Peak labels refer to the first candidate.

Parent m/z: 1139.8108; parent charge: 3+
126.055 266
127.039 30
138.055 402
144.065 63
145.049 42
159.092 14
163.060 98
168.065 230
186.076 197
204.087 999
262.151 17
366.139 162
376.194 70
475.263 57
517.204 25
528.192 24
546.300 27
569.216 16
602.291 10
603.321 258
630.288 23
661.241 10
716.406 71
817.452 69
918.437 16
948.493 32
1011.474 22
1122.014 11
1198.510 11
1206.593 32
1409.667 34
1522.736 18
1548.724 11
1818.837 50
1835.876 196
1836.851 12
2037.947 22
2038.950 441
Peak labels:
y2	262.151
y3	376.194
y4	475.263
y5	546.300
y6	603.321
y7	716.406
y8	817.452
y9	948.493
y12	1206.593
b4	517.204
b5	630.288
a5	602.291
ox HexNAc fragment	138.055
ox HexNAc fragment	144.065
ox HexNAc-2H2O	168.065
ox HexNAc-H2O	186.076
ox HexNAc	204.087
ox HexHexNAc	366.139
ox Hex2HexNAc	528.192
Y0 2+	918.437
Y0	1835.876
Y1	2038.950
immonium W	159.092
Proposed sequence: WTNDLGSN(HexNAc3Hex6)MTIGAVNSR, good
Modifications: an N-glycan of composition HexNAc3Hex6 on N8; Chemical formula: C136H221N27O72S; Calculated monoisotopic mass: 3416.4183 Da; Error: -2.2 ppm; Intensity explained: 84%; Order not shown by the fragments: W1-D4, G6-N8, S16-R17

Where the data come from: Organisms in this study: Homo sapiens and Mus musculus. Peptides were produced with trypsin as the protease. Spectra were acquired on Q Exactive.